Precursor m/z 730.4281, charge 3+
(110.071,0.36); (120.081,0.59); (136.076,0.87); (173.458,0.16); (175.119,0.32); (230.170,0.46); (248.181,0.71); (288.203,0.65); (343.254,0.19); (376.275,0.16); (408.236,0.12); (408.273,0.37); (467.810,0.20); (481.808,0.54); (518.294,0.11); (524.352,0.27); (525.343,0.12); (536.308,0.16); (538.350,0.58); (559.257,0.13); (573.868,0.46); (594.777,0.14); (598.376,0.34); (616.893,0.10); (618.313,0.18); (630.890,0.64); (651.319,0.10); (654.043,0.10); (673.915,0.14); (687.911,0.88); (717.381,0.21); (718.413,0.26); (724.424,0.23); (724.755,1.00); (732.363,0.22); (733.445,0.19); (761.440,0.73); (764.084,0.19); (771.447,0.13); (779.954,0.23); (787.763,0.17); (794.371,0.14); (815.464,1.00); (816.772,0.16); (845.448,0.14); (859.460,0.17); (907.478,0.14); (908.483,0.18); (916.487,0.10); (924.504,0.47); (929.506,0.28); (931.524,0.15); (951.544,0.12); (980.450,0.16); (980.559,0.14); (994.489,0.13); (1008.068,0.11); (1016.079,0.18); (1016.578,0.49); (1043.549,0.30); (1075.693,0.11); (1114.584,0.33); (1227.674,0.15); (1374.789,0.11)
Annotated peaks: y1 +R (175.119); y2 +I (288.203); y4 +TE (518.294); y6 +SL (718.413); y7 +P (815.464); y7^2 (408.236); y8 +N (929.506); y9 +N (1043.549); y10 +A (1114.584); y11 +L (1227.674); b3^2 +[TMT6plex]-VK[TMT6plex]E (408.273); b4^2 +F (481.808); b5 +L (1075.693); b5^2 (538.350); b6^2 +A (573.868); b7^2 +N (630.890); b8^2 +N (687.911); b10^2 +PS (779.954); b13^2 +LTE (951.544); b10-NH3^2 (771.447); p-H2O^3 (724.424); p-NH3^3 (724.755); F immonium (120.081); whole tag (230.170)
First choice: [TMT6plex]-VK[TMT6plex]EFLANNPSLTEIR - 0.99
Modified residues: a TMT 6/10/11-plex tag on the N-terminus and a TMT 6/10/11-plex tag on K2; Precursor mass error: +0.1 ppm; Bond coverage: 11 of 14; Taxon: Homo sapiens; Observed mass: 2188.262 Da; Order not fixed by the main ion series: V1-E3, T12-E13

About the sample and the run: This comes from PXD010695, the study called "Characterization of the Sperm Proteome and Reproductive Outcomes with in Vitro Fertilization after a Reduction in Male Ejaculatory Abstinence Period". Organism of origin: Homo sapiens. Recorded for this sample: material: sperm from semen; clinical group: normal. Enzyme used for proteolysis: trypsin. How were the spectra acquired? On Orbitrap Fusion, using HCD.